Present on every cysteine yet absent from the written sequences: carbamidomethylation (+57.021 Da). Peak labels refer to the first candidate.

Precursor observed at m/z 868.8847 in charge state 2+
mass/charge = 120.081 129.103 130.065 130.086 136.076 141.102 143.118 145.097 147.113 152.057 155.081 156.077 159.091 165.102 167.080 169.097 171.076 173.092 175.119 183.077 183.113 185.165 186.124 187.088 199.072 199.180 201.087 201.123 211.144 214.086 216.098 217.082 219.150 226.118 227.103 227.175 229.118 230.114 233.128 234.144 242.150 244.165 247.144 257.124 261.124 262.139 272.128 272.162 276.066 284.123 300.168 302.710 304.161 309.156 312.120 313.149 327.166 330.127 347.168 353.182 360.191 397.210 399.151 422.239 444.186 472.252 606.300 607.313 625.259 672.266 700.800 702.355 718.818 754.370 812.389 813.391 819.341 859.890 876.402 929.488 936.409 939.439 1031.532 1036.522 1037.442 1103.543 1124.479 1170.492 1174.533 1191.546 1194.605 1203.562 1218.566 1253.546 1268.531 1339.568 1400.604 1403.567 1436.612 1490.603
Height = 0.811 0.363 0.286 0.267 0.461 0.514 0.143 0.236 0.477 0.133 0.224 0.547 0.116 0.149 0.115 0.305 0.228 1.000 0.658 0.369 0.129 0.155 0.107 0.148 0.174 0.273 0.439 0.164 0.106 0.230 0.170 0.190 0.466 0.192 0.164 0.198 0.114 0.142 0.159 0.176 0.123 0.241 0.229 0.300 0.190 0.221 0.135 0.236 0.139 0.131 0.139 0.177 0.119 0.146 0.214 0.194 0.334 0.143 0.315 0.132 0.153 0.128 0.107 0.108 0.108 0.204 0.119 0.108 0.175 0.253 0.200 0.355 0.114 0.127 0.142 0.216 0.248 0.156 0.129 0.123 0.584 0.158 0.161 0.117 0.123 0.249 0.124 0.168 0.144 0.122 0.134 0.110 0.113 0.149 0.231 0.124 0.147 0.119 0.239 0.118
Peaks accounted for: y1 (147.113) | y2 (234.144) | y3 (397.210) | y5 (672.266) | y6 (819.341) | y9 (1174.533) | y11 (1403.567) | y12 (1490.603) | b2 (247.144) | y1-H2O (129.103) | y1-NH3 (130.086) | a2 (219.150) | parent-H2O++ (859.890) | F immonium (120.081) | Y immonium (136.076)
Ranked matches: {"VFSNDNQLFCDYSK": 0.99}
Molecular formula: C76H109N19O26S
Monoisotopic mass: 1735.7512 Da
Mass error: +2.1 ppm
Bonds covered: 8 of 13
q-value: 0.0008
Source protein: NudC domain-containing protein 1 (C44E4.5, A6PVA1)
Residues: 55-68
Protein's organism: Caenorhabditis elegans
Measured neutral mass: 1735.755 Da
Residues the ladder does not order: V1-F2, N4-D5, N6-L8, C10-D11
Another precursor seems to contribute: LWPAGSSTPVDYDGDR [z=2] - y1 (175.119) | y3 (347.168) | y5 (625.259) | y8 (936.409) | y10 (1124.479) | y12 (1268.531) | y13 (1339.568)

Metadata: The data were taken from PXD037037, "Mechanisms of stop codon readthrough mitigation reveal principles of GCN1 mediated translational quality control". The study's record names Caenorhabditis elegans and Homo sapiens. Digested with trypsin. Measured on Q Exactive HF (HCD).